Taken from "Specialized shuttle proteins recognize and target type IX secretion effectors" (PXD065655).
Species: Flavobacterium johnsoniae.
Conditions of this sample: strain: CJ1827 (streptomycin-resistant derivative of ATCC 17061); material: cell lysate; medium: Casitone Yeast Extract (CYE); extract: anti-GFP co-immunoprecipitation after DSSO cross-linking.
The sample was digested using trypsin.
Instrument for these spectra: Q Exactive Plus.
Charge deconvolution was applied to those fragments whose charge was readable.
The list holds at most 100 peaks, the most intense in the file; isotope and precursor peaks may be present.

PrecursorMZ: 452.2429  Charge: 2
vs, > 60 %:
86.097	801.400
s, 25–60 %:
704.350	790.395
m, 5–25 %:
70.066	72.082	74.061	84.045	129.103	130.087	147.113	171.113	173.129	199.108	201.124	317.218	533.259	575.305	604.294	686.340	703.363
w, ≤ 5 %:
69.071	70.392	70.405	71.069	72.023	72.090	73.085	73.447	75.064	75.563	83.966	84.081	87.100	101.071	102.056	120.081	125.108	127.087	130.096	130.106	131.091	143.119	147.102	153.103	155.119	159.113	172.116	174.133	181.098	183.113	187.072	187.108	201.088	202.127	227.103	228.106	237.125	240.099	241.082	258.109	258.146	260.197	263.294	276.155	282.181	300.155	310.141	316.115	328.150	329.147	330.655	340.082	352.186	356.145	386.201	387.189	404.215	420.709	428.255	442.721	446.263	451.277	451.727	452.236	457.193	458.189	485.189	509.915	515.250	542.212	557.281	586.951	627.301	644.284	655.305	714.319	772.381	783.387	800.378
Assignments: imm L/I (86.097); y7 (790.395); y5 (604.294); imm V (72.082); y6 (703.363); a2 (173.129); b2 (201.124); int. VA (171.113); y1 (147.113); y1-H2O (129.103); y4 (533.259); y1-NH3 (130.087); imm E-H2O (84.045); y6-NH3 (686.340); y3 (404.215); y3-NH3 (387.189); imm K-NH3 (84.081); imm L/I iso1 (87.100); y4-H2O (515.250); y3-H2O (386.201); int. SV-CO (159.113); b3-H2O (282.181); b2-H2O (183.113); int. EQ (258.109); y2-H2O (258.146); y7-H2O (772.381); y2 (276.155); int. AEQ (329.147); int. SV (187.108); imm E (102.056); y6^2 (352.186); int. AEQE (458.189); imm Q (101.071); int. AE (201.088); int. EQ-H2O (240.099); int. VA-CO (143.119); int. VA iso1 (172.116); imm V iso1 (73.085); int. VAE (300.155); b2 iso1 (202.127); a2 iso1 (174.133); y1-NH3 iso1 (131.091); y1-H2O iso1 (130.106)
Likeliest peptide: ISVAEQEK [confident]
Mods: none | Elemental formula: C38H66N10O15 | Monoisotopic mass: 902.4709 Da | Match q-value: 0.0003 | Protein's organism: Flavobacterium johnsoniae | Observed mass: 902.471 Da